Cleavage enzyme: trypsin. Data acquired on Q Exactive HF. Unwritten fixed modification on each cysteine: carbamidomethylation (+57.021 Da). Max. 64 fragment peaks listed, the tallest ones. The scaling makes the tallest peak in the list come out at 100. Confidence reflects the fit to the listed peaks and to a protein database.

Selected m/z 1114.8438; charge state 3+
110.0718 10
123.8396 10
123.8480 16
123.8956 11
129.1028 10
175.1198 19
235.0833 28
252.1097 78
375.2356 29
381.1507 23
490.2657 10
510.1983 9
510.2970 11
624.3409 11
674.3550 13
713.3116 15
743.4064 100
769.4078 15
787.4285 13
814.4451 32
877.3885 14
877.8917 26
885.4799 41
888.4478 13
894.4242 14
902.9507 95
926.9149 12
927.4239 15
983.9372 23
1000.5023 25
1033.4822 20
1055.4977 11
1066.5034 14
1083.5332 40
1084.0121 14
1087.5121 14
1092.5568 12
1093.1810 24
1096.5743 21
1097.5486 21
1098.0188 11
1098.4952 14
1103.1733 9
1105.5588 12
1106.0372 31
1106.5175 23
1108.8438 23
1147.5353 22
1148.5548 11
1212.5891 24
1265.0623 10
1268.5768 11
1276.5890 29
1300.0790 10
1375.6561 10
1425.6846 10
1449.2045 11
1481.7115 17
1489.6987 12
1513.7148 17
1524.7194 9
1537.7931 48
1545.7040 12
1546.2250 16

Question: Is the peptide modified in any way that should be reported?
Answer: Yes, namely oxidation on M6 and oxidation on M21.

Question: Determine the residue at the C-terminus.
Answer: Arginine, symbol R.

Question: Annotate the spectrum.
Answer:
743.4064	y7
252.1097	b2
885.4799	y9
814.4451	y8
375.2356	y3
1276.5890	y12
235.0833	b2-NH3
877.8917	b16++
1000.5023	y10
1212.5891	y12-CH4SO
1108.8438	p-H2O+++
381.1507	b3
1147.5353	y11
175.1198	y1
1481.7115	y28++
1546.2250	y29++
927.4239	b17++
1098.4952	b20++
1489.6987	y14
1375.6561	y13
490.2657	y4
110.0718	imm(H)
1265.0623	b23++
510.1983	b4

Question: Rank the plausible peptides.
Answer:
  NHEEEM(ox)LALRGQTGGDVNVEM(ox)DAAPGVDLSR, probability 90%

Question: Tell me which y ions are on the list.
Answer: y1, y3, y4, y7, y8, y9, y10, y11, y12, y13, y14, y28 and y29.

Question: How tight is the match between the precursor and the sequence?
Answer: Taking 1114.8490 as the calculated m/z, the error equals -4.7 ppm.

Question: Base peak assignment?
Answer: The peak at m/z 743.4064 comes from y7, that is, the last 7 residues (PGVDLSR), charge 1+.